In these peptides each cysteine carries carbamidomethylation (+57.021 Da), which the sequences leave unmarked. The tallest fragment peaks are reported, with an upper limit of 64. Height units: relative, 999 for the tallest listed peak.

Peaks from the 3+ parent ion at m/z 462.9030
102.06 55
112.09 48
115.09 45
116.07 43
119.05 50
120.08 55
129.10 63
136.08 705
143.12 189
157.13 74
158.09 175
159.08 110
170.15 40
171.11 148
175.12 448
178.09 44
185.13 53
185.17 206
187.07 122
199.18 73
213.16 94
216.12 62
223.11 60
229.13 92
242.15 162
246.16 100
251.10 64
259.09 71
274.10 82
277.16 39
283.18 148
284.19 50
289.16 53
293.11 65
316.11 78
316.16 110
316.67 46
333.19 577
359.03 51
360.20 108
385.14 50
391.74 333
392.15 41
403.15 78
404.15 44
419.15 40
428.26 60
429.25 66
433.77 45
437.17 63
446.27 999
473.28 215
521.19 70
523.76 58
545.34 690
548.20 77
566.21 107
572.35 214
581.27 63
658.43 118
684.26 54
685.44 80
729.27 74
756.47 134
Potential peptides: {"YSGEEYLVLSAR": "confident, 99%"}
Modifications: none
Theoretical neutral mass: 1385.6827 Da
Mass error: +3.2 ppm
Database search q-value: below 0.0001
Fragment assignments: 102.06 (imm. E), 112.09 (imm. R-NH3), 136.08 (imm. Y), 158.09 (y1-NH3), 159.08 (int. SA), 175.12 (y1), 185.17 (int. LV-CO), 187.07 (int. GE), 213.16 (int. LV), 223.11 (a2), 229.13 (y2-NH3), 246.16 (y2), 251.10 (b2), 259.09 (int. EE), 274.10 (int. SGE), 277.16 (int. YL), 293.11 (int. EY), 316.11 (int. GEE), 316.16 (y3-NH3), 333.19 (y3), 403.15 (int. SGEE), 419.15 (b4-H2O), 428.26 (y4-H2O), 429.25 (y4-NH3), 437.17 (b4), 446.27 (y4), 545.34 (y5), 548.20 (b5-H2O), 566.21 (b5), 658.43 (y6), 729.27 (b6)

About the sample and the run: Origin (species): Streptomyces peucetius subsp. caesius. The sample was digested using trypsin. MS/MS on Q Exactive HF, fragmentation by HCD.